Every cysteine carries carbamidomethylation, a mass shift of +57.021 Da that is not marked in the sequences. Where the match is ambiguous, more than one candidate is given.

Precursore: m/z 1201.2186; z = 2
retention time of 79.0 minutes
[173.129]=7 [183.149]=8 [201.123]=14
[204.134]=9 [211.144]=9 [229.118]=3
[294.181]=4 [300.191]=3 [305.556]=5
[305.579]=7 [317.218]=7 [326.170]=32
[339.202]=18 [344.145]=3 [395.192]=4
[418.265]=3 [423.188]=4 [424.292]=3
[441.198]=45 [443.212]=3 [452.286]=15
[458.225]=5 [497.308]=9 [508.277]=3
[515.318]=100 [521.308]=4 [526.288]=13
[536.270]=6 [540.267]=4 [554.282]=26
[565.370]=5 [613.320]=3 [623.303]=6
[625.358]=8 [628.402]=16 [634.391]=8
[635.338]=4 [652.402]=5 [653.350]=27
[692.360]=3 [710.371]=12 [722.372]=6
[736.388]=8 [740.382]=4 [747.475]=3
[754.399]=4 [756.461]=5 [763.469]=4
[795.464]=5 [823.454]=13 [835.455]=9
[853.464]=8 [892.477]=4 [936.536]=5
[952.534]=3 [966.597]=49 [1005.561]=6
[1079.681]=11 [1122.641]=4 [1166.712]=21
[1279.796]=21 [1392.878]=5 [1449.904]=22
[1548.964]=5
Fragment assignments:
204.134 → y2 +GK
317.218 → y3 +L
418.265 → y4 +T
515.318 → y5 +P
628.402 → y6 +I
756.461 → y7 +Q
966.597 → y9 +PL
1079.681 → y10 +L
1166.712 → y11 +S
1279.796 → y12 +I
1392.878 → y13 +I
1449.904 → y14 +G
1548.964 → y15 +V
201.123 → b2 +SL
300.191 → b3 +V
625.358 → b6 +PLD
740.382 → b7 +D
853.464 → b8 +L
952.534 → b9 +V
1122.641 → b11 +GI
497.308 → y5-18
722.372 → b7-18
835.455 → b8-18
173.129 → a2
183.149 → int PL-28
211.144 → int PL
229.118 → int LD
326.170 → int PLD
339.202 → int PLQ
344.145 → int LDD
441.198 → int PLDD
443.212 → int DDLV
452.286 → int LPLQ
554.282 → int PLDDL
653.350 → int PLDDLV
Peptide call: SLVPLDDLVGIISLPLQIPTLGK
Posterior probability: 0.99
Mods: none; Formula: C112H193N25O32; Theoretical neutral mass: 2400.4243 Da; Error: -0.7 ppm; Backbone bonds with an ion: 17 of 22; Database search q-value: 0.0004; Taxon: Mus musculus

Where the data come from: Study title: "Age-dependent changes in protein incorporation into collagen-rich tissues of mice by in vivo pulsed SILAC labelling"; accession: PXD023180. The biological source of the sample is Mus musculus. Experimental condition: treatment: pulsed SILAC heavy lysine diet. Enzyme used for proteolysis: trypsin. Fragmentation was carried out by HCD.